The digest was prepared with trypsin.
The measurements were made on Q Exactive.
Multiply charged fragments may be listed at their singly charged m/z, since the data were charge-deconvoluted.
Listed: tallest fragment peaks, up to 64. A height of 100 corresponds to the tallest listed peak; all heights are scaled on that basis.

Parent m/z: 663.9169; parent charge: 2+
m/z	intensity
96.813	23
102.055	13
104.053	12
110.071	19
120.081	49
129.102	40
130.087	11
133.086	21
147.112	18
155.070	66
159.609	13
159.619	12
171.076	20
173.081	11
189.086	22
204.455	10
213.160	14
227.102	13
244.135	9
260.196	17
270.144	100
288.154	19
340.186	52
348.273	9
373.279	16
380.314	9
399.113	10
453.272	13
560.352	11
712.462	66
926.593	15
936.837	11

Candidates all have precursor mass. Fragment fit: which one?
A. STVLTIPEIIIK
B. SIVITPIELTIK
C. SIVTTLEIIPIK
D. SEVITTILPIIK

A: STVLTIPEIIIK. b and y ions that find a matching peak: 7 for A, 2 for B, 4 for C and 3 for D.

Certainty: 99%
Identified fragments: {"b3-H2O": 270.144, "y6": 712.462, "internal IPE": 340.186, "y1-H2O": 129.102, "b2": 189.086, "b2-H2O": 171.076, "b3": 288.154, "y1": 147.112, "y2": 260.196, "y3": 373.279, "y8": 926.593, "internal VL": 213.160, "internal IPEI": 453.272, "internal PE": 227.102, "Imm-E": 102.055, "y1-NH3": 130.087}